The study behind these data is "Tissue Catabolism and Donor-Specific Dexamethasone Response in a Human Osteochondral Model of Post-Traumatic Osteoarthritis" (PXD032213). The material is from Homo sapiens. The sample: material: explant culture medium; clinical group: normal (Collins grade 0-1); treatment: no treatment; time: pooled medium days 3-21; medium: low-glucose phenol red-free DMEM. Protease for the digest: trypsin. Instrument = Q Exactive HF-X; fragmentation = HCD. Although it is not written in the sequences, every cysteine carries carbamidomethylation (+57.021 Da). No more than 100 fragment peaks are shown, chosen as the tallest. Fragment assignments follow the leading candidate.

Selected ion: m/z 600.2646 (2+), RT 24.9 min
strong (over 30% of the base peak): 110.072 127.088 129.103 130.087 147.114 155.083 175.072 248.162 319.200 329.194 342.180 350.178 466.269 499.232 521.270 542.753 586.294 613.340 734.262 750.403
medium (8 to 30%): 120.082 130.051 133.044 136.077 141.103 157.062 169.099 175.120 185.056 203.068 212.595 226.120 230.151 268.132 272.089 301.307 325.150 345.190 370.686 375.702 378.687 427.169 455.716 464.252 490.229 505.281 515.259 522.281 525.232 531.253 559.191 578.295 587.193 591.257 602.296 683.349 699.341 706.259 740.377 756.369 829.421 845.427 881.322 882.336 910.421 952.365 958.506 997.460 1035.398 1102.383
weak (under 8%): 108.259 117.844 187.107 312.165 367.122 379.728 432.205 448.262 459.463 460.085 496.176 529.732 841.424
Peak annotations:
| m/z | ion |
|---|---|
| 110.07 | H immonium |
| 120.08 | F immonium |
| 129.10 | y_1-H2O |
| 130.09 | y_1-NH3 |
| 133.04 | C(cam) immonium |
| 147.11 | y_1 |
| 175.07 | a_2 |
| 185.06 | b_2-H2O |
| 203.07 | b_2 |
| 230.15 | y_2-H2O |
| 248.16 | y_2 |
| 272.09 | b_3-H2O |
| 319.20 | y_3 |
| 375.70 | y_6++ |
| 432.21 | int(HFF) |
| 448.26 | y_4-H2O |
| 455.72 | y_7++ |
| 466.27 | y_4 |
| 490.23 | y_8-H2O++ |
| 499.23 | y_8++ |
| 542.75 | y_9++ |
| 587.19 | b_5 |
| 591.26 | parent-H2O++ |
| 613.34 | y_5 |
| 734.26 | b_6 |
| 750.40 | y_6 |
| 881.32 | b_7 |
| 910.42 | y_7 |
| 952.37 | b_8 |
| 997.46 | y_8 |
| 1035.40 | b_9-H2O |
Best hit: DSSCHFFATK
Match confidence: confident, 99%
Modified residues: only the fixed ones | Species: Homo sapiens | Order not shown by the fragments: none